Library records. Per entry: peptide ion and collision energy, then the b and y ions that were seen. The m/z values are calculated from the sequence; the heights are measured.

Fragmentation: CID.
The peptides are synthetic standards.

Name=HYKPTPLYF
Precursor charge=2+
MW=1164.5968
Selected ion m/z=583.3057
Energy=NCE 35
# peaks
1028.5452   119 = y8
1000.5251   27 = b8
865.4818   125 = y7
837.4617   280 = b7
737.3868   53 = y6
724.3777   12 = b6
640.3341   4 = y5
627.3250   103 = b5
539.2864   138 = y4
526.2772   5 = b4
500.7662   999 = b8^2+
442.2336   14 = y3
433.2445   2 = y7^2+
429.2245   51 = b3
419.2345   103 = b7^2+
362.6925   9 = b6^2+
329.1496   218 = y2
314.1661   5 = b5^2+
301.1295   165 = b2
263.6423   1 = b4^2+
166.0863   7 = y1

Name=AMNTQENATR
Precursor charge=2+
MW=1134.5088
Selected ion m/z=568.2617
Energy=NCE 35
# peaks
961.4044   138 = b9
933.4385   372 = y8
860.3567   99 = b8
819.3955   350 = y7
789.3196   14 = b7
718.3478   414 = y6
675.2767   121 = b6
590.2892   707 = y5
546.2341   999 = b5
532.7431   373 = y9^2+
467.2229   854 = y8^2+
461.2467   386 = y4
418.1755   163 = b4
410.2014   28 = y7^2+
347.2037   218 = y3
317.1278   124 = b3
276.1666   251 = y2
203.0849   79 = b2
175.1190   125 = y1

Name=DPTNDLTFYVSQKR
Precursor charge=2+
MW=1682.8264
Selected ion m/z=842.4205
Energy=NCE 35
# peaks
1509.7220   3 = b13
1471.7540   5 = y12
1381.6271   3 = b12
1370.7063   17 = y11
1256.6633   25 = y10
1253.5685   3 = b11
1166.5364   19 = b10
1141.6365   51 = y9
1067.4680   16 = b9
1028.5524   97 = y8
927.5047   59 = y7
904.4047   14 = b8
784.9070   999 = y13^2+
780.4363   72 = y6
757.3363   23 = b7
755.3646   3 = b13^2+
736.3806   62 = y12^2+
685.8568   34 = y11^2+
656.2886   24 = b6
628.8353   8 = y10^2+
617.3729   32 = y5
571.3218   8 = y9^2+
543.2045   21 = b5
518.3045   56 = y4
514.7798   2 = y8^2+
464.2560   1 = y7^2+
431.2725   7 = y3
428.1776   18 = b4
314.1347   4 = b3
303.2139   4 = y2

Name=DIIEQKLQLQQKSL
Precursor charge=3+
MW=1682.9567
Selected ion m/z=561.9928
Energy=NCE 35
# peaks
1337.7423   1 = b11
1209.6837   1 = b10
1085.6677   1 = y9
1081.6252   2 = b9
968.5411   9 = b8
957.5728   3 = y8
844.4887   12 = y7
840.4825   10 = b7
776.9383   172 = b13^2+
733.4223   38 = b12^2+
728.4301   999 = y12^2+
727.3985   17 = b6
716.4301   31 = y6
671.8881   372 = y11^2+
669.3748   20 = b11^2+
607.3668   107 = y10^2+
605.3455   25 = b10^2+
603.3461   23 = y5
599.3035   22 = b5
543.3375   117 = y9^2+
541.3162   43 = b9^2+
484.7742   35 = b8^2+
479.2900   16 = y8^2+
475.2875   29 = y4
471.2449   33 = b4
422.7480   14 = y7^2+
420.7449   8 = b7^2+
364.2029   6 = b6^2+
358.7187   21 = y6^2+
347.2289   11 = y3
342.2024   39 = b3
302.1767   9 = y5^2+
238.1474   2 = y4^2+
229.1183   100 = b2
219.1339   10 = y2
174.1181   1 = y3^2+

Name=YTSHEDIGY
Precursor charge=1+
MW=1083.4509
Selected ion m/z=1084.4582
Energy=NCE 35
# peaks
921.3948   21 = y8
903.3843   304 = b8
846.3629   999 = b7
820.3472   98 = y7
733.3151   394 = y6
733.2787   394 = b6
618.2518   137 = b5
596.2562   7 = y5
489.2092   37 = b4
467.2137   6 = y4
352.1867   2 = y3
352.1503   2 = b3

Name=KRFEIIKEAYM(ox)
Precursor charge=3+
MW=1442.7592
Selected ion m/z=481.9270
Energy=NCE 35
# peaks
1044.6200   2 = b8
1012.5020   1 = y8
915.5775   5 = b7
883.4594   13 = y7
787.4825   97 = b6
770.3753   197 = y6
674.3984   81 = b5
658.3394   129 = y10^2+
657.2913   287 = y5
639.8639   999 = b10^2+
580.2888   5 = y9^2+
561.3143   54 = b4
558.3322   131 = b9^2+
529.1963   14 = y4
522.8137   49 = b8^2+
458.2924   44 = b7^2+
442.2333   31 = y7^2+
432.2718   34 = b3
400.1537   25 = y3
394.2449   80 = b6^2+
385.6913   57 = y6^2+
337.7029   89 = b5^2+
329.1493   191 = y5^2+
329.1166   191 = y2
285.2033   12 = b2
281.1608   26 = b4^2+
166.0532   320 = y1
143.1053   1 = b2^2+

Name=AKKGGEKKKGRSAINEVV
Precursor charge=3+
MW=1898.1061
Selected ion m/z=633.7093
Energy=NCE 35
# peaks
1328.8009   4 = y12
1072.6110   17 = y10
1012.6262   2 = b10
955.6047   4 = b9
944.5160   23 = y9
914.5418   2 = y17^2+
891.5209   575 = b17^2+
887.4945   2 = y8
850.4943   567 = y16^2+
841.9866   999 = b16^2+
827.5098   33 = b8
786.4468   324 = y15^2+
777.4653   148 = b15^2+
757.9361   30 = y14^2+
731.3934   5 = y7
729.4254   12 = y13^2+
720.4439   82 = b14^2+
699.4148   47 = b7
664.9041   62 = y12^2+
663.9019   15 = b13^2+
628.3833   23 = b12^2+
600.8566   138 = y11^2+
571.3198   113 = b6
536.8091   47 = y10^2+
478.3060   53 = b9^2+
460.2402   11 = y4
414.2585   15 = b8^2+
385.2558   7 = b4
350.2110   5 = b7^2+
346.1973   10 = y3
328.2343   19 = b3
217.1547   12 = y2
200.1394   48 = b2

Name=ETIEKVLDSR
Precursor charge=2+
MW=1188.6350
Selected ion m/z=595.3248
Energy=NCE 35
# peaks
1060.5997   1 = y9
1015.5306   9 = b9
959.5520   17 = y8
928.4986   651 = b8
846.4680   85 = y7
813.4716   31 = b7
717.4254   103 = y6
700.3876   274 = b6
601.3192   13 = b5
589.3304   94 = y5
530.8035   112 = y9^2+
508.2690   1 = b9^2+
490.2620   135 = y4
480.2797   61 = y8^2+
473.2242   24 = b4
423.7376   13 = y7^2+
377.1779   42 = y3
359.2163   14 = y6^2+
344.1816   10 = b3
301.1632   1 = b5^2+
262.1510   999 = y2
231.0975   30 = b2
175.1190   21 = y1

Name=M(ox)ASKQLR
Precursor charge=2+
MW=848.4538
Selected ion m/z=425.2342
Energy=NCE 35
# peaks
702.4257   48 = y6
675.3494   23 = b6
631.3886   102 = y5
562.2654   13 = b5
544.3566   52 = y4
434.2068   13 = b4
416.2616   999 = y3
351.7165   39 = y6^2+
338.1783   24 = b6^2+
316.1979   28 = y5^2+
306.1118   12 = b3
288.2030   32 = y2
281.6363   1 = b5^2+
272.6819   15 = y4^2+
219.0798   39 = b2
175.1190   71 = y1

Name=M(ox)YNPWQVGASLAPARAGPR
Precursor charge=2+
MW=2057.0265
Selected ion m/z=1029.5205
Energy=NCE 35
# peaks
1910.9984   138 = y18
1883.9221   234 = b18
1786.8694   53 = b17
1747.9351   45 = y17
1658.8108   94 = b15
1633.8921   128 = y16
1536.8394   32 = y15
1502.7097   30 = b14
1431.6726   166 = b13
1350.7600   196 = y14
1334.6198   251 = b12
1263.5826   130 = b11
1222.7015   318 = y13
1150.4987   178 = b10
1123.6331   346 = y12
1066.6116   185 = y11
1063.4666   241 = b9
995.5745   204 = y10
956.0028   649 = y18^2+
942.4647   389 = b18^2+
935.4080   396 = b7
908.5425   389 = y9
893.9383   584 = b17^2+
874.4712   532 = y17^2+
865.4276   446 = b16^2+
836.3396   674 = b6
829.9090   292 = b15^2+
817.4497   999 = y16^2+
795.4584   309 = y8
768.9233   282 = y15^2+
724.4213   281 = y7
708.2810   499 = b5
627.3685   725 = y6
611.8544   217 = y13^2+
562.3202   152 = y12^2+
556.3314   171 = y5
522.2017   119 = b4
498.2909   66 = y10^2+
425.1489   224 = b3
400.2303   807 = y4
329.1932   113 = y3
311.1060   34 = b2

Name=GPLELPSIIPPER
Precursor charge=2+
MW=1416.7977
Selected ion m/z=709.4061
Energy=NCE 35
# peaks
1263.7307   7 = y11
1243.6932   10 = b12
1150.6466   51 = y10
1114.6506   1 = b11
1021.6041   132 = y9
1017.5979   14 = b10
920.5452   670 = b9
908.5200   999 = y8
811.4672   26 = y7
807.4611   125 = b8
724.4352   18 = y6
694.3770   11 = b7
632.3690   2 = y11^2+
611.3511   174 = y5
607.3450   13 = b6
511.3057   49 = y9^2+
510.2922   254 = b5
498.2671   872 = y4
454.7636   11 = y8^2+
406.2372   1 = y7^2+
401.2143   15 = y3
397.2082   38 = b4
362.7213   1 = y6^2+
304.1616   1 = y2
268.1656   12 = b3